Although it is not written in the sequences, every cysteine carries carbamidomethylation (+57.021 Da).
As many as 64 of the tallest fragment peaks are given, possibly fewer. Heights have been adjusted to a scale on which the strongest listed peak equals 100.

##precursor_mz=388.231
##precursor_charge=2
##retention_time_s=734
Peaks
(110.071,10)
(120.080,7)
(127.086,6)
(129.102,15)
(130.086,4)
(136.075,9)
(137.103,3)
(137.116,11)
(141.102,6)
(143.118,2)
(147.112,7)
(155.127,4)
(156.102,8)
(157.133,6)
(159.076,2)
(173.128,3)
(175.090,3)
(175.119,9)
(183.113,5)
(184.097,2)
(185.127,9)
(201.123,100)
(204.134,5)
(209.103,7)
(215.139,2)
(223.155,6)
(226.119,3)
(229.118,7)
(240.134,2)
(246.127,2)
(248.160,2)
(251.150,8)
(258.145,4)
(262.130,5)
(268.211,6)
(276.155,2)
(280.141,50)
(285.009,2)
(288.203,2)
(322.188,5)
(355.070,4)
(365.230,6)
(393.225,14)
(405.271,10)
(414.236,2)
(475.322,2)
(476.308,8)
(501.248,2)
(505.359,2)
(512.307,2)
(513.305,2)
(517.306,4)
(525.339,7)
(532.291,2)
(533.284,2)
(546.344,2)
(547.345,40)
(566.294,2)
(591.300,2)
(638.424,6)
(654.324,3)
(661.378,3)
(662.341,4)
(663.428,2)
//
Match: DIAAHIK(+8) - very high, 98%
Molecular formula: C28[13C]6H58N8[15N]2O10; Monoisotopic mass: 774.4479 Da; Intensity explained: 55%; Bonds covered: 5 of 6; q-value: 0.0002; Protein match: Dynein light chain 1, cytoplasmic (DYNLL1, P63167); Position in protein: 37-43; Protein's organism: Homo sapiens
Peak assignments: immonium H 110.071 | y1-H2O 137.116 | y1 155.127 | a2 201.123 | b2 229.118 | y2 268.211 | internal AAH 280.141 | internal AHI 322.188 | internal IAAH 393.225 | y3 405.271 | y4 476.308 | y5 547.345

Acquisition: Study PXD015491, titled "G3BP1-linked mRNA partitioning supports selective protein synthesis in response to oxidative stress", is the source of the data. Sample source (organism): Homo sapiens. The study asks how the stress granule nucleator G3BP1 partitions mRNAs and proteins under arsenite-induced oxidative stress in prostate cancer PC-3 cells. For proteomics, APEX proximity labelling compared heavy SILAC cells expressing APEX-G3BP1 with light SILAC cells expressing empty APEX vector, with or without arsenite. Biotinylated proteins were pulled down with streptavidin and the light and heavy samples were mixed per run. Conditions of this sample: strain: PC-3; material: cells; extract: streptavidin pull-down of APEX-biotinylated proteins; silac mix: light empty-vector APEX control and heavy APEX-G3BP1. The sample was digested using trypsin. Acquired on Orbitrap Fusion Lumos with HCD.